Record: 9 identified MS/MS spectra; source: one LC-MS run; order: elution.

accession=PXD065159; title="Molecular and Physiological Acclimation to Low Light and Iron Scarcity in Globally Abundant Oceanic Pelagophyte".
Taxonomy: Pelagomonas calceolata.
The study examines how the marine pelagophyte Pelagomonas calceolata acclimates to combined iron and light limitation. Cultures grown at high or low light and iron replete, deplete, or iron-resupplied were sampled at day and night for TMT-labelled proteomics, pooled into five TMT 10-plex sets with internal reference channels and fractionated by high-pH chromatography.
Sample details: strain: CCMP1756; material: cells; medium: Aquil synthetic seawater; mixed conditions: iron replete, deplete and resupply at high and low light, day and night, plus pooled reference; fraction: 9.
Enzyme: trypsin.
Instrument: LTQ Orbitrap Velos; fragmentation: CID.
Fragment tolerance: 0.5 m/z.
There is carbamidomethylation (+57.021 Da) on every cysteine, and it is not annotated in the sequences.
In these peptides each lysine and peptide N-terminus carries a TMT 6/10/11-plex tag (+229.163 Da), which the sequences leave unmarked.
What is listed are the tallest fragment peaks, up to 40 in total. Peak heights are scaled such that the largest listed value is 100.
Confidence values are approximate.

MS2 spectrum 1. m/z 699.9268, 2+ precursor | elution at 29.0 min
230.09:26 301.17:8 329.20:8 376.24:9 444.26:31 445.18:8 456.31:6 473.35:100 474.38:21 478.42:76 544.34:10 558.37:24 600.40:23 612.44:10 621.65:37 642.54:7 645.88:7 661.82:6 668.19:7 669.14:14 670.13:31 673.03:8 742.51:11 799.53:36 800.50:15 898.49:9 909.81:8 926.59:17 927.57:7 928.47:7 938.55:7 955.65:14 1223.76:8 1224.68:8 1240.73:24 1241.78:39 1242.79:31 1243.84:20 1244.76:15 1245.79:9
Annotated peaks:
376.24 → y1 +K
473.35 → y2 +P
544.34 → y3 +A
742.51 → y5 +PT
799.53 → y6 +G
955.65 → y7 +R
478.42 → y7^2
329.20 → b1 +V
444.26 → b2 +D
600.40 → b3 +R
926.59 → b7
456.31 → y2-NH3
938.55 → y7-NH3
301.17 → a1
445.18 → b2 isotope
474.38 → y2 isotope
800.50 → y6 isotope
927.57 → b7 isotope
Potential peptides: {"VDRGPTAPK": 0.99}
Matched intensity: 53%
Organism: Pelagomonas calceolata
Measured neutral mass: 1397.839 Da
Residues the ladder does not order: P5-T6

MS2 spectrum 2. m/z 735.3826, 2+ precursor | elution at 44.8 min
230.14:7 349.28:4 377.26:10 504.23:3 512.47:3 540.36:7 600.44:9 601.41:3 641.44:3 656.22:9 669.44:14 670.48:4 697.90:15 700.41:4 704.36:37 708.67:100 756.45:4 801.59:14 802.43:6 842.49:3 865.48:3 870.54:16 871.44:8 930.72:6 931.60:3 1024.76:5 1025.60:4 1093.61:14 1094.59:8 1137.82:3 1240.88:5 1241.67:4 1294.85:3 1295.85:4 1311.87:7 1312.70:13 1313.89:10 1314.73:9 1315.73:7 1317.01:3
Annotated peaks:
600.44 → y6
801.59 → y8 +SN
1093.61 → y10 +YE
377.26 → b1 +F
540.36 → b2 +Y
669.44 → b3 +E
756.45 → b4 +S
870.54 → b5 +N
1024.76 → b7 +PG
1137.82 → b8 +L
1295.85 → b10 +AS
349.28 → a1
512.47 → a2
641.44 → a3
842.49 → a5
601.41 → y6 isotope
670.48 → b3 isotope
802.43 → y8 isotope
871.44 → b5 isotope
1025.60 → b7 isotope
1094.59 → y10 isotope
Potential peptides: {"FYESNPGLASR": 0.99}
Matched intensity: 37%
Organism: Pelagomonas calceolata
Measured neutral mass: 1468.751 Da
Residues the ladder does not order: P6-G7, A9-S10

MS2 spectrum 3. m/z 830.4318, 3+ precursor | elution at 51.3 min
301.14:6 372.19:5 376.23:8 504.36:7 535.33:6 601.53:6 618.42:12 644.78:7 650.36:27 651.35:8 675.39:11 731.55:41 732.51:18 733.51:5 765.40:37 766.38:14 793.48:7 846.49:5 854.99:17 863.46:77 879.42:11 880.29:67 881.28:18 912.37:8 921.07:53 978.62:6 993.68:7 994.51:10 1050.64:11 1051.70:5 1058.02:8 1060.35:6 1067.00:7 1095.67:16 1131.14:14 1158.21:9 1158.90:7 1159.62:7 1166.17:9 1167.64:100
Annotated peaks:
376.23 → y1 +K
504.36 → y2 +Q
618.42 → y3 +N
731.55 → y4 +I
846.49 → y5 +D
1050.64 → y7 +GF
863.46 → y13^2
301.14 → b1 +A
372.19 → b2 +A
535.33 → b3 +Y
650.36 → b4 +D
765.40 → b5 +D
879.42 → b6 +N
880.29 → b14^2
651.35 → b4 isotope
766.38 → b5 isotope
1051.70 → y7 isotope
Potential peptides: {"AAYDDNFRTGVGFDINQK": 0.99}
Matched intensity: 49%
Organism: Pelagomonas calceolata
Measured neutral mass: 2488.274 Da
Residues the ladder does not order: F7-V11, G12-F13

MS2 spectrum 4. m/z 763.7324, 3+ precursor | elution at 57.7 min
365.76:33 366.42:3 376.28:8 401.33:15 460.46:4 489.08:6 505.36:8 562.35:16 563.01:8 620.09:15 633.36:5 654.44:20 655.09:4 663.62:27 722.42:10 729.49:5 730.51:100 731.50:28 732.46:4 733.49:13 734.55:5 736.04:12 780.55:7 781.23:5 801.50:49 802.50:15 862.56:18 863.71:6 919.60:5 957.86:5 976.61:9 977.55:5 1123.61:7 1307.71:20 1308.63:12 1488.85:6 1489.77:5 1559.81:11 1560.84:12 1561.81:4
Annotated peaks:
376.28 → y1 +K
505.36 → y2 +E
633.36 → y3 +Q
730.51 → y4 +P
365.76 → y4^2
801.50 → y5 +A
401.33 → y5^2
733.49 → b4
862.56 → b5 +E
919.60 → b6 +G
460.46 → b6^2
976.61 → b7 +G
1123.61 → b8 +F
562.35 → b8^2
620.09 → b9^2 +D
663.62 → b10^2 +S
1488.85 → b11 +Y
1559.81 → b12 +A
780.55 → b12^2
1307.71 → b10-H2O
654.44 → b10-H2O^2
736.04 → b11-H2O^2
731.50 → y4 isotope
734.55 → b4 isotope
802.50 → y5 isotope
863.71 → b5 isotope
977.55 → b7 isotope
1308.63 → b10-H2O isotope
1489.77 → b11 isotope
1560.84 → b12 isotope
Potential peptides: {"VQYLEGGFDSYAPQEK": 0.99}
Matched intensity: 90%
Measured neutral mass: 2288.175 Da
Residues the ladder does not order: V1-L4

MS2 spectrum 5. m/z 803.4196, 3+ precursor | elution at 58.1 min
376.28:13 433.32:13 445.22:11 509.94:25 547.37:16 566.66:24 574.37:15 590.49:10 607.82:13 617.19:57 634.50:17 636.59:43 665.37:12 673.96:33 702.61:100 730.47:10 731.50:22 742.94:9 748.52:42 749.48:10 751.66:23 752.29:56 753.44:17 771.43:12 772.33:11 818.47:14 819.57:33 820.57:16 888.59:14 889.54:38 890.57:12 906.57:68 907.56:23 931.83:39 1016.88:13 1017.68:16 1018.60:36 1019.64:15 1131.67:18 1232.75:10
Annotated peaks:
376.28 → y1 +K
433.32 → y2 +G
547.37 → y3 +N
634.50 → y4 +S
748.52 → y5 +N
819.57 → y6 +A
906.57 → y7 +S
574.37 → b4
818.47 → b6 +PF
889.54 → b7 +A
1018.60 → b8 +E
509.94 → b8^2
1131.67 → b9 +L
1232.75 → b10 +T
617.19 → b10^2
673.96 → b12^2 +GG
702.61 → b13^2 +G
752.29 → b14^2 +V
931.83 → b18^2
730.47 → y5-H2O
731.50 → y5-NH3
636.59 → b11-H2O^2
742.94 → b14-H2O^2
749.48 → y5 isotope
820.57 → y6 isotope
890.57 → b7 isotope
907.56 → y7 isotope
1019.64 → b8 isotope
Potential peptides: {"ASADPFAELTGGGVSANSNGK": 0.99}
Matched intensity: 82%
Measured neutral mass: 2407.237 Da
Residues the ladder does not order: A1-D4, P5-F6

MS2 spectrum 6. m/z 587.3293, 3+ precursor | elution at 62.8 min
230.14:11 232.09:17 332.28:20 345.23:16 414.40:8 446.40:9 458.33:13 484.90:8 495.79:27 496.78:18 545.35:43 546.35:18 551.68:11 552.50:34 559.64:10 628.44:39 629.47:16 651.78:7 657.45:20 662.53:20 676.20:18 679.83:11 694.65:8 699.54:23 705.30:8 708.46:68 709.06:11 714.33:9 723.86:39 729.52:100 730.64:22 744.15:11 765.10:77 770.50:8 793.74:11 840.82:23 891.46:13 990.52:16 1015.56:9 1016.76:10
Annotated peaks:
232.09 → y2 +GR
345.23 → y3 +I
458.33 → y4 +L
657.45 → y6 +AQ
770.50 → y7 +I
891.46 → b6
446.40 → b6^2
990.52 → b7 +V
495.79 → b7^2
552.50 → b8^2 +I
651.78 → b10^2 +AQ
708.46 → b11^2 +L
765.10 → b12^2 +I
793.74 → b13^2 +G
699.54 → b11-H2O^2
Potential peptides: {"SQTDTEVIAQLIGR": 0.90}
Matched intensity: 42%
Organism: Pelagomonas calceolata
Measured neutral mass: 1758.966 Da
Residues the ladder does not order: S1-E6, A9-Q10

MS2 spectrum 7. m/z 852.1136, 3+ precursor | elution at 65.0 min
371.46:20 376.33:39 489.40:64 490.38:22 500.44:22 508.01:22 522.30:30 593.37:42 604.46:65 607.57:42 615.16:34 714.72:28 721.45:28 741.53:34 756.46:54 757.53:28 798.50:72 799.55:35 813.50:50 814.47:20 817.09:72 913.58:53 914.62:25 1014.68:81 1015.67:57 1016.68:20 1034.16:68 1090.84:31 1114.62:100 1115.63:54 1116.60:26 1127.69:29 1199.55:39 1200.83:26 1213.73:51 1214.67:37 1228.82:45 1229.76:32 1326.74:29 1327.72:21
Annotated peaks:
376.33 → y1 +K
489.40 → y2 +L
604.46 → y3 +D
741.53 → y4 +H
371.46 → y4^2
798.50 → y5 +G
913.58 → y6 +D
1014.68 → y7 +T
508.01 → y7^2
1127.69 → y8 +L
1228.82 → y9 +T
615.16 → y9^2
522.30 → b2 +YE
593.37 → b3 +A
756.46 → b4 +Y
813.50 → b5 +G
500.44 → b6^2 +W
1114.62 → b7 +D
1213.73 → b8 +V
1326.74 → b9 +I
714.72 → b10^2 +T
490.38 → y2 isotope
757.53 → b4 isotope
799.55 → y5 isotope
814.47 → b5 isotope
914.62 → y6 isotope
1015.67 → y7 isotope
1115.63 → b7 isotope
1214.67 → b8 isotope
1229.76 → y9 isotope
1327.72 → b9 isotope
Potential peptides: {"YEAYGWDVITLTDGHDLK": 0.99}
Matched intensity: 79%
Measured neutral mass: 2553.319 Da
Residues the ladder does not order: Y1-E2

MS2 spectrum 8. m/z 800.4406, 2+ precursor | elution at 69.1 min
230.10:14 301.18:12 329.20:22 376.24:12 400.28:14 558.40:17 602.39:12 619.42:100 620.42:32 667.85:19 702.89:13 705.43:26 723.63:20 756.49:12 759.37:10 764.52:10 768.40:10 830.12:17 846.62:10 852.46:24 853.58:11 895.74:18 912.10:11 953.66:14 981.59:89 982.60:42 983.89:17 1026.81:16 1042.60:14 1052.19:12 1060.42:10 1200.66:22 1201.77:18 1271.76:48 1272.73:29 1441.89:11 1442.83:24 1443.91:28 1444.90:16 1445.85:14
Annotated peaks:
619.42 → y5
1042.60 → y8 +FFE
1200.66 → y10 +GT
1271.76 → y11 +A
329.20 → b1 +V
400.28 → b2 +A
558.40 → b4 +GT
705.43 → b5 +F
852.46 → b6 +F
981.59 → b7 +E
602.39 → y5-NH3
301.18 → a1
620.42 → y5 isotope
853.58 → b6 isotope
982.60 → b7 isotope
1201.77 → y10 isotope
1272.73 → y11 isotope
Potential peptides: {"VAGTFFEPFSLR": 0.99}
Matched intensity: 61%
Organism: Pelagomonas calceolata
Measured neutral mass: 1598.867 Da
Residues the ladder does not order: G3-T4, P8-R12

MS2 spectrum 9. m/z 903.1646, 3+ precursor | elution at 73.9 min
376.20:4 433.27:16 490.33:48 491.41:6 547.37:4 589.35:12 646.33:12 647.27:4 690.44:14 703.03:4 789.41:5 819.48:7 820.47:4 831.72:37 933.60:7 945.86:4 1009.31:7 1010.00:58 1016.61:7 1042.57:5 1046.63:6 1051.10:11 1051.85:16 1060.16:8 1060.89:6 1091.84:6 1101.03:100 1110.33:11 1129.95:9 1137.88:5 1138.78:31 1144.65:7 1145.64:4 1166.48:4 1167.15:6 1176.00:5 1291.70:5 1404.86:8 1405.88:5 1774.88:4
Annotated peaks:
376.20 → y1 +K
433.27 → y2 +G
490.33 → y3 +G
589.35 → y4 +V
690.44 → y5 +T
819.48 → y6 +E
933.60 → y7 +N
1046.63 → y8 +L
547.37 → b3 +AFV
789.41 → b5 +QN
1016.61 → b8 +GGL
1144.65 → b9 +Q
1291.70 → b10 +F
646.33 → b10^2
1404.86 → b11 +L
703.03 → b11^2
831.72 → b13^2 +QE
1774.88 → b14 +L
1010.00 → b16^2 +NE
1060.16 → b17^2 +T
1166.48 → b20^2 +VGG
1051.10 → b17-H2O^2
1101.03 → b18-H2O^2
491.41 → y3 isotope
820.47 → y6 isotope
1145.64 → b9 isotope
1405.88 → b11 isotope
Potential peptides: {"AFVQNGGLQFLQELNETVGGK": 0.99}
Matched intensity: 78%
Measured neutral mass: 2706.472 Da
Residues the ladder does not order: A1-V3, Q4-N5, G6-L8, Q12-E13